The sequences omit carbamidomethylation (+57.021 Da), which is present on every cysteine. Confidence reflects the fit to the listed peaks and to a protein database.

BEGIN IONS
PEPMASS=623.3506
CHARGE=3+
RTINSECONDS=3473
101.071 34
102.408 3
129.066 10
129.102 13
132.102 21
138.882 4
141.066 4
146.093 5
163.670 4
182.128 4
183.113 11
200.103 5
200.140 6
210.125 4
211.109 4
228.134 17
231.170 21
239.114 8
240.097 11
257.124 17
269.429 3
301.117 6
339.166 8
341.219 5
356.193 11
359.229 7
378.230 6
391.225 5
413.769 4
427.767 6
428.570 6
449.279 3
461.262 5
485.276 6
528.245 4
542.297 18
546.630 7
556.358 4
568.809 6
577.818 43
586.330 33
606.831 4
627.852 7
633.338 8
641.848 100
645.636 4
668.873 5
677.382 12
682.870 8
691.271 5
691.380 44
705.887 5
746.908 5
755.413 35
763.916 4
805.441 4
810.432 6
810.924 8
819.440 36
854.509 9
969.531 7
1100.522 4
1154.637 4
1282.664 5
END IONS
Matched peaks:
m/z 132.102: y1
m/z 231.170: y2
m/z 359.229: y3
m/z 556.358: b5
m/z 378.230: b7^2
m/z 854.509: b8
m/z 427.767: b8^2
m/z 969.531: b9
m/z 485.276: b9^2
m/z 542.297: b11^2
m/z 1154.637: b12
m/z 577.818: b12^2
m/z 1282.664: b13
m/z 641.848: b13^2
m/z 691.380: b14^2
m/z 755.413: b15^2
m/z 819.440: b16^2
m/z 341.219: y3-H2O
m/z 568.809: b12-H2O^2
m/z 633.338: b13-NH3^2
m/z 682.870: b14-NH3^2
m/z 746.908: b15-NH3^2
m/z 810.432: b16-H2O^2
m/z 810.924: b16-NH3^2
m/z 129.066: GA internal
m/z 200.103: AQ internal
m/z 200.140: QV-CO internal
m/z 228.134: QV internal
m/z 257.124: QQ internal
m/z 301.117: DGGA internal
m/z 356.193: QVQ internal
m/z 101.071: immonium Q
Best candidate: TKRVAAQVDGGAQVQQVL - confident, 99%
Mods: none
Share of listed intensity explained: 72%
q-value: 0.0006
Protein: AP-2 complex subunit alpha-1 (AP2A1, O95782)
Species: Homo sapiens
Neutral mass: 1867.030 Da
Specificity: one end was not made by the enzyme

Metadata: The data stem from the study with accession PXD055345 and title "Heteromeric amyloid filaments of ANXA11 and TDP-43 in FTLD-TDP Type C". Organism(s): Homo sapiens. Sample conditions: material: prefrontal cortex, sarkosyl-insoluble filament extract; clinical group: FTLD-TDP type C; extract: sarkosyl-insoluble, chymotrypsin digest; fraction: 5. Protein cleavage by chymotrypsin. Acquisition details: instrument Q Exactive Plus, fragmentation HCD.